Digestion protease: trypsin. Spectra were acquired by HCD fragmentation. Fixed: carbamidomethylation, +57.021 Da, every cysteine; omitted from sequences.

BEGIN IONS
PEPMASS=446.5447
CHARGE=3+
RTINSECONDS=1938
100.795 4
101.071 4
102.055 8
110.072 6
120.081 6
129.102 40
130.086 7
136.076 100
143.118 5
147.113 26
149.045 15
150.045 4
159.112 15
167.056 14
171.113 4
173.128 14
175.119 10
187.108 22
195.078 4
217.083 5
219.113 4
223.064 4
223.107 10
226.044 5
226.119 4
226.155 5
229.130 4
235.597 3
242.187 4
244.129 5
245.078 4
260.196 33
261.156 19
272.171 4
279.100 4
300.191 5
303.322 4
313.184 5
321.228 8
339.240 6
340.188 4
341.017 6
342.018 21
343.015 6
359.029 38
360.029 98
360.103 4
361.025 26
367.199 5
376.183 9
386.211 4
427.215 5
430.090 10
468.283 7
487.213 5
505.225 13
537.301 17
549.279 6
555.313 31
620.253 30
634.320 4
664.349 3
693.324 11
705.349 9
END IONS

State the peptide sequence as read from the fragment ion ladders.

Precursor (3+) at m/z 446.5447: neutral mass 1336.612 Da.

y series, read from the C-terminus, starting from water plus a proton (19.018):
y1 147.113: +128.095 = K
y2 261.156: +114.043 = N
y3 376.183: +115.027 = D
y4 505.225: +129.042 = E
y5 620.253: +115.028 = D
How far from the last y ion to MH+? 717.37 = a gap, left open

For the b series, read from the N-terminus and start from a proton (1.007):
b2 226.155: +225.148 = maybe K + P; order not shown
b3 339.240: +113.085 = L/I
b4 468.283: +129.043 = E
b5 555.313: +87.030 = S

Given the precursor mass, the b ion at 555.313 and the y ion at 620.253 break bonds that are 163.06 apart: Y

Putting the steps together: (225.148 Da)LESYDEDNK. This is not a full sequence. Any L could be I.

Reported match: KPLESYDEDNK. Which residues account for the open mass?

Gap 225.148 -> KP (225.148)
The peptide's calculated mass is 1336.615 Da.

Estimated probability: 99%
Fragment ions: 102.06 Imm-E | 129.10 y1-H2O | 130.09 y1-NH3 | 136.08 Imm-Y | 147.11 y1 | 226.16 b2 | 244.13 y2-NH3 | 261.16 y2 | 321.23 b3-H2O | 339.24 b3 | 340.19 internal-PLE | 360.10 internal-DED | 376.18 y3 | 468.28 b4 | 487.21 y4-H2O | 505.23 y4 | 537.30 b5-H2O | 555.31 b5 | 620.25 y5